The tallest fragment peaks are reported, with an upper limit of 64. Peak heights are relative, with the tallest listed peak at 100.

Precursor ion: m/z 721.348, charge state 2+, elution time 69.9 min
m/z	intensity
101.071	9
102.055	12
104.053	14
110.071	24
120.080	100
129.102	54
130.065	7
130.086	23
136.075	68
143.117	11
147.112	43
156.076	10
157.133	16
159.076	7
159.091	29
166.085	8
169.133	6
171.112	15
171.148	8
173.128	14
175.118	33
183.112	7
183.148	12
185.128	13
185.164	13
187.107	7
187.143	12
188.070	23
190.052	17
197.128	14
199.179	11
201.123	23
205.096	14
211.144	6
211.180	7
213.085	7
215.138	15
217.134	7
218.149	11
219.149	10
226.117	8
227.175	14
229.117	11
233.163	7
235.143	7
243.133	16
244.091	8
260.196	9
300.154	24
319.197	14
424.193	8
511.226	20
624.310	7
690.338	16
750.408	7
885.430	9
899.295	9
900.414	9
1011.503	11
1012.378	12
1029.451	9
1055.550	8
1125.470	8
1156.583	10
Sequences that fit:
#1 LADLEEFISGPNH, probable, 90%
Modifications: none
Molecular formula: C64H96N16O22
Calculated monoisotopic mass: 1440.6885 Da
Share of listed intensity explained: 25%
Backbone bonds with an ion: 8 of 12
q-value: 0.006
Measured neutral mass: 1440.681 Da
Specificity: one end was not made by the enzyme
Identified fragments: 156.076 is y1, 424.193 is y4, 511.226 is y5, 624.310 is y6, 900.414 is y8, 1029.451 is y9, 185.128 is b2, 300.154 is b3, 157.133 is a2, 102.055 is Imm-E, 110.071 is Imm-H, 120.080 is Imm-F

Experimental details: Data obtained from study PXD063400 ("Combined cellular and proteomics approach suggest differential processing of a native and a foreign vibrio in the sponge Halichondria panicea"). Sample details: organism: Halichondria panicea; material: dissociated sponge cells. Enzyme: trypsin. Fragmentation was carried out by HCD, with Q Exactive Plus as the instrument.